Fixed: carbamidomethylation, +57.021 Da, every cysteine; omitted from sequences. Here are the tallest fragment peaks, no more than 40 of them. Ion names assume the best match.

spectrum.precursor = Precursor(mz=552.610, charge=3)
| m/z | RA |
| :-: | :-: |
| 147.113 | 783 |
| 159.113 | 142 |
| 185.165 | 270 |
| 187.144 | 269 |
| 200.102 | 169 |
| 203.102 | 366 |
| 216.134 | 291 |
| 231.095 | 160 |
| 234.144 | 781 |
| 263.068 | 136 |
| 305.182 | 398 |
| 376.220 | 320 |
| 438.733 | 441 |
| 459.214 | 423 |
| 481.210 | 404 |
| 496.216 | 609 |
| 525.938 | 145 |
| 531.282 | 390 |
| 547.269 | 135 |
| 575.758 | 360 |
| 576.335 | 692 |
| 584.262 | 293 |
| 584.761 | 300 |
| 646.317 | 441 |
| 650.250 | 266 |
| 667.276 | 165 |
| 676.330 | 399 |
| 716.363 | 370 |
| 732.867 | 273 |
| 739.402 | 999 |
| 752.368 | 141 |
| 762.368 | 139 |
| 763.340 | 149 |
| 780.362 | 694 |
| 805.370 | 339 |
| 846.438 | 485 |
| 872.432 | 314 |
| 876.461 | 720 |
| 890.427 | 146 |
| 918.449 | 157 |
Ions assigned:
| m/z | ion |
|---|---|
| 147.113 | y1 +K |
| 234.144 | y2 +S |
| 305.182 | y3 +A |
| 376.220 | y4 +A |
| 576.335 | y6 +SI |
| 739.402 | y7 +Y |
| 876.461 | y8 +H |
| 438.733 | y8(2+) |
| 667.276 | b5 |
| 780.362 | b6 +I |
| 459.214 | b7(2+) +H |
| 584.262 | b9(2+) +YS |
| 216.134 | y2-18 |
| 650.250 | b5-17 |
| 716.363 | b6-64 |
| 763.340 | b6-17 |
| 752.368 | a6 |
| 263.068 | int. M(ox)D |
| 584.761 | b9(2+) iso1 |
Top hit: KM(ox)DEFIHYSIAASK
Assignment confidence: very strong
PTMs: oxidation on M2
Elemental formula: C74H114N18O23S
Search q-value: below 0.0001

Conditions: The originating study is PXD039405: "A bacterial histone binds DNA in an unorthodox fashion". Recorded for this sample: organism: Bdellovibrio bacteriovorus; material: cells; extract: whole cell extract; method: Q Exactive, HCD, 120 min gradient. The enzyme used for digestion was trypsin. Fragmented by HCD.